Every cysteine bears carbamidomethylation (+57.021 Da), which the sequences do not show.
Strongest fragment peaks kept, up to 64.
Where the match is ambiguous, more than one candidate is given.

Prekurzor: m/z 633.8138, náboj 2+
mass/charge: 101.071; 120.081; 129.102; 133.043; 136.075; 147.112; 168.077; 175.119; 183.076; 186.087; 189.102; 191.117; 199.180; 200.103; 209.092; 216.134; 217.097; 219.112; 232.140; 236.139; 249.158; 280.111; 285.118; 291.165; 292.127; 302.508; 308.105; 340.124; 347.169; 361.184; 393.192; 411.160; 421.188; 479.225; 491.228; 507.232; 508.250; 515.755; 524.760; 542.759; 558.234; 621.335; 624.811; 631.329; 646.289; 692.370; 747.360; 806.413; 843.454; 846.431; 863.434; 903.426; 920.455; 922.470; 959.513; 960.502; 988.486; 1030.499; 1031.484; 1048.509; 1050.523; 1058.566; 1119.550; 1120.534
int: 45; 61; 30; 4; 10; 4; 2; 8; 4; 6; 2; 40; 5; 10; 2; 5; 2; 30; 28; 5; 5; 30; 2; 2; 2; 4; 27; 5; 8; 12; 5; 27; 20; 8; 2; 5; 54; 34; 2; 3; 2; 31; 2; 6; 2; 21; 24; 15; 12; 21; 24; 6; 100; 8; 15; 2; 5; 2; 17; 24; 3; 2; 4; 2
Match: FAQGGNAIFEGR
Posterior probability: 0.99
Lower-ranked matches: nothing close
Modifications: none | Chemical formula: C56H83N17O17 | Mass error: -1.8 ppm | Explained intensity: 65% | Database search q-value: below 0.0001
What each peak is: [(101.071, "immonium Q"), (120.081, "immonium F"), (175.119, "y1"), (186.087, "int(QG)"), (191.117, "a2"), (200.103, "int(AQ)"), (219.112, "b2"), (232.140, "y2"), (347.169, "b3"), (361.184, "y3"), (491.228, "y4-NH3"), (508.250, "y4"), (515.755, "y10-H2O(2+)"), (524.760, "y10(2+)"), (558.234, "b6-NH3"), (621.335, "y5"), (624.811, "parent-H2O(2+)"), (646.289, "b7"), (692.370, "y6"), (806.413, "y7"), (863.434, "y8"), (903.426, "y9-NH3"), (920.455, "y9"), (1030.499, "y10-H2O"), (1031.484, "y10-NH3"), (1048.509, "y10"), (1119.550, "y11")]
Probable co-eluting peptide: CFIVGADNVGSK (2+), giving y1 147.112, y3 291.165, b2 308.105, b3 421.188, y8 747.360, y9 846.431, y10 959.513

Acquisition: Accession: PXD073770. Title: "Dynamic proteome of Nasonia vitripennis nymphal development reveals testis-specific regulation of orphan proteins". Taxonomy: Nasonia vitripennis. Peptides were generated by digestion with trypsin. Tandem mass spectra were obtained on Q Exactive HF.